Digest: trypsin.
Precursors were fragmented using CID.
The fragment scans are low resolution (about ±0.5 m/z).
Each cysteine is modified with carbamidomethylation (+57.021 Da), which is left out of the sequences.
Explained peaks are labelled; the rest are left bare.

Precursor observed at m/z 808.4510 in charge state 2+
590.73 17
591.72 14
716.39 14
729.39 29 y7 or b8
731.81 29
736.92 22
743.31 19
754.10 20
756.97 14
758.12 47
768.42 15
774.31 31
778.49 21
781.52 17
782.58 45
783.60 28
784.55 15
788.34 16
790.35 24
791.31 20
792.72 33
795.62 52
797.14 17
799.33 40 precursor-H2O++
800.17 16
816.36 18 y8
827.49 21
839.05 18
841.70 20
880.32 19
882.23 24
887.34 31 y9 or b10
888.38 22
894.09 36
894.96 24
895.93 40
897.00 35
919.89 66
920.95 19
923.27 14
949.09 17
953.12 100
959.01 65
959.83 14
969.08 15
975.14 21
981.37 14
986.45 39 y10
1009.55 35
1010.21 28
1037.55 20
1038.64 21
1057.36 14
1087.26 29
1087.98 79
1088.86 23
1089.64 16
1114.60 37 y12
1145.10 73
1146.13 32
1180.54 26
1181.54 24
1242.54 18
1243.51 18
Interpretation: AEN(deam)SVGAVASSAVLVIK
Est. probability: 0.15
Could also be: AENSVGAVASSAVLVIK with an M+1 precursor - 0.10
The 1 Da shift has two readings: isotope or deamidation.